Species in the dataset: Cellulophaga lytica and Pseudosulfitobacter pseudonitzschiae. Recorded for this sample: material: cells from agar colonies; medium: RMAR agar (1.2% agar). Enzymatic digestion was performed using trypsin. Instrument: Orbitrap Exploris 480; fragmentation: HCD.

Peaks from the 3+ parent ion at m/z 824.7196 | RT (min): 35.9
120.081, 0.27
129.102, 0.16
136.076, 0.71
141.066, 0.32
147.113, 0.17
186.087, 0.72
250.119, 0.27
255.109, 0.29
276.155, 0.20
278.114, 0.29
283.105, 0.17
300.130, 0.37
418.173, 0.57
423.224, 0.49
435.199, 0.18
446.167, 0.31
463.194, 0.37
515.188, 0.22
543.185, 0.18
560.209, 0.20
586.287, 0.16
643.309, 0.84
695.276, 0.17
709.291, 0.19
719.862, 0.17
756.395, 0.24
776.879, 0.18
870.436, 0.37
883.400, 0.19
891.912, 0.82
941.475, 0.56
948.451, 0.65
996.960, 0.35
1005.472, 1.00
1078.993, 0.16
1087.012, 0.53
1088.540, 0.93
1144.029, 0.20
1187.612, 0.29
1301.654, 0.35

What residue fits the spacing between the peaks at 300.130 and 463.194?
Gap 163.064: tyrosine (Y), residue mass 163.063.

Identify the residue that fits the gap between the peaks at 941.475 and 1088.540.
Between the peaks lies a gap of 147.065, matching phenylalanine (F), for which the residue mass is 147.068.

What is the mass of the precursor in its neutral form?
Result 2471.137 Da; calc: (m/z − 1.00728) × 3.

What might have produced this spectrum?
1) GGANYNIDDNHNVFANIGYFEK, 0.90

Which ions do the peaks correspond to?
120.081 → imm F
129.102 → y(1)-H2O
136.076 → imm Y
147.113 → y(1)
186.087 → b(3)
250.119 → internal NY-CO
276.155 → y(2)
278.114 → internal NY
283.105 → b(4)-NH3
300.130 → b(4)
423.224 → y(3)
435.199 → a(5)
446.167 → b(5)-NH3
463.194 → b(5)
560.209 → b(6)-NH3
586.287 → y(4)
643.309 → y(5)
719.862 → y(12)²⁺
756.395 → y(6)
776.879 → y(13)²⁺
870.436 → y(7)
883.400 → y(15)-NH3²⁺
891.912 → y(15)²⁺
941.475 → y(8)
948.451 → y(16)²⁺
996.960 → y(17)-NH3²⁺
1005.472 → y(17)²⁺
1087.012 → y(18)²⁺
1088.540 → y(9)
1144.029 → y(19)²⁺
1187.612 → y(10)
1301.654 → y(11)